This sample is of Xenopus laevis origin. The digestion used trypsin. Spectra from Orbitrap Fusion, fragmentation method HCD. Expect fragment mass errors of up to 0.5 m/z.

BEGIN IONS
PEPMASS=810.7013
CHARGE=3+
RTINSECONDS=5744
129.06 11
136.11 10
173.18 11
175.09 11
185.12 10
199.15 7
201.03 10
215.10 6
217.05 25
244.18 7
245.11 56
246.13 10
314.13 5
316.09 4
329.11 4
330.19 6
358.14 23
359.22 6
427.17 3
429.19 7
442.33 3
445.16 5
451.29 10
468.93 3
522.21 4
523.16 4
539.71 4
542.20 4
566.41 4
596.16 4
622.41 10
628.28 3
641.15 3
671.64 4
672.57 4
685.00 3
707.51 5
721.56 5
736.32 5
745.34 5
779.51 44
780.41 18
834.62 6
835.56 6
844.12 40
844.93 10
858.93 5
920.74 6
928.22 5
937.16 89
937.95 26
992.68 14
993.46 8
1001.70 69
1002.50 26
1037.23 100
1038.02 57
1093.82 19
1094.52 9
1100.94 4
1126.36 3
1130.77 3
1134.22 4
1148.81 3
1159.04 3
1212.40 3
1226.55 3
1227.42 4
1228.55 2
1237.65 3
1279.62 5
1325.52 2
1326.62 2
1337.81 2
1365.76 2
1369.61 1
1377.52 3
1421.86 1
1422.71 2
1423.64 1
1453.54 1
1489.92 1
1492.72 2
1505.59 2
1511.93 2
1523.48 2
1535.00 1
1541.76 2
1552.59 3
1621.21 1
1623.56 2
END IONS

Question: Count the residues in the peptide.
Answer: 19 amino acid residues.

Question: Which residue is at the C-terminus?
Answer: Arginine, R.

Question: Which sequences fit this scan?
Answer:
1) DEIAEWESQVTQYERDFER: 99%

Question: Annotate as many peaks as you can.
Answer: imm Y 136.11, y1 175.09, a2 217.05, b2 245.11, a3 330.19, b3 358.14, b3 M+1 359.22, b4 429.19, y3 451.29, y4 566.41, y9 2+ 622.41, y12 2+ 779.51, y13 2+ 844.12, y14 2+ 937.16, y15-H2O 2+ 992.68, y15 2+ 1001.70, y16 2+ 1037.23, y17 2+ 1093.82, y9-NH3 1226.55

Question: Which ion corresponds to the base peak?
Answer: m/z 1037.23, ion y16 2+, the last 16 residues (AEWESQVTQYERDFER), charge 2+.

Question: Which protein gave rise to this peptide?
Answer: Sorting nexin-1 (snx1.S, A0A8J1MS48), residues 432 to 450.

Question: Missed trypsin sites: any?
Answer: 1, located after R15.

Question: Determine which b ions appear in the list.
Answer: b2, b3 and b4.